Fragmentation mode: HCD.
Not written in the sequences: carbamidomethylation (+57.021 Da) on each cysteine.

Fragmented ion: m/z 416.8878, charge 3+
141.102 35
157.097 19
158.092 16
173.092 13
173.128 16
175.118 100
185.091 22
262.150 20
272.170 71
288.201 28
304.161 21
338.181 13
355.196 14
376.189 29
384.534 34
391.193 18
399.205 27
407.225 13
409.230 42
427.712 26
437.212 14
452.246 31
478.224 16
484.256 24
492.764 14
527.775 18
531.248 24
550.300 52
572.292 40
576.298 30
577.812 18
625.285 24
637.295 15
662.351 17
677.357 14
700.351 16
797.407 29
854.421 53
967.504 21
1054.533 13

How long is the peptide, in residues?
The peptide has 11 residues.

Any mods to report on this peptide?
No, none to report.

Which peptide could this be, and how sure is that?
#1 PPSLGPQYHPR | high

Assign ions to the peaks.
175.118 y1 +R, 272.170 y2 +P, 409.230 y3 +H, 572.292 y4 +Y, 700.351 y5 +Q, 797.407 y6 +P, 399.205 y6²⁺, 854.421 y7 +G, 427.712 y7²⁺, 967.504 y8 +L, 484.256 y8²⁺, 1054.533 y9 +S, 527.775 y9²⁺, 576.298 y10²⁺ +P, 384.534 y10³⁺, 452.246 b5, 677.357 b7 +PQ, 158.092 y1-NH3, 157.097 int. PS-CO, 185.091 int. PS, 355.196 int. PSLG